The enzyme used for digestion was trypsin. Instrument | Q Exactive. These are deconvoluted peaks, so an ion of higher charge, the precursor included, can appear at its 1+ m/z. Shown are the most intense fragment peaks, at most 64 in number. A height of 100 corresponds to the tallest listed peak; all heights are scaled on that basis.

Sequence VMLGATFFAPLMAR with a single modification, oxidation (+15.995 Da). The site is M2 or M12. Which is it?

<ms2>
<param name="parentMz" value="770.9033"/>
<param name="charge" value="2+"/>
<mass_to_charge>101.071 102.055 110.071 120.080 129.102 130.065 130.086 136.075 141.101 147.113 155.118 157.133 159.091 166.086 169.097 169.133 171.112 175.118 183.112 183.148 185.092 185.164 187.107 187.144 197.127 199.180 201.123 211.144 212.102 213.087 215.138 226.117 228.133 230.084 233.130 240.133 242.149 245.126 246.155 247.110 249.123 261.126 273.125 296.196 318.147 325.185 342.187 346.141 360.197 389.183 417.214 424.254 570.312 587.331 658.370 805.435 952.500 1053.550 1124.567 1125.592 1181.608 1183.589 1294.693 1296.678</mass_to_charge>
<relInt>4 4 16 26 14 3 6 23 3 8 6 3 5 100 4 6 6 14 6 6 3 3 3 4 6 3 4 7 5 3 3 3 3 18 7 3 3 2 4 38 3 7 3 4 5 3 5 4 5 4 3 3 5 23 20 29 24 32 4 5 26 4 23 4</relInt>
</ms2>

The site is M2, and the peptide is written VM(+15.99)LGATFFAPLMAR. For b(2) at 247.110, y(7) at 805.435 and y(9) at 1053.550, M2 gives a match and placement on M12 gives none.

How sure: 0.99
Fragment ions:
m/z 247.110: b(2)
m/z 1053.550: y(9)
m/z 805.435: y(7)
m/z 1181.608: y(11)
m/z 120.080: immonium F
m/z 952.500: y(8)
m/z 587.331: y(5)
m/z 1294.693: y(12)
m/z 658.370: y(6)
m/z 175.118: y(1)
m/z 233.130: internal-M(+15.99)L-CO
m/z 261.126: internal-M(+15.99)L
m/z 211.144: internal-PL
m/z 171.112: internal-LG
m/z 183.112: b(2)-CH4SO
m/z 183.148: internal-PL-CO
m/z 318.147: internal-M(+15.99)LG
m/z 342.187: b(3)-H2O
m/z 360.197: b(3)
m/z 296.196: b(3)-CH4SO
m/z 169.097: internal-AP
m/z 389.183: internal-M(+15.99)LGA
m/z 246.155: y(2)
m/z 424.254: b(5)-CH4SO
m/z 417.214: b(4)
m/z 249.123: internal-TF
m/z 141.101: internal-AP-CO
m/z 242.149: internal-LGA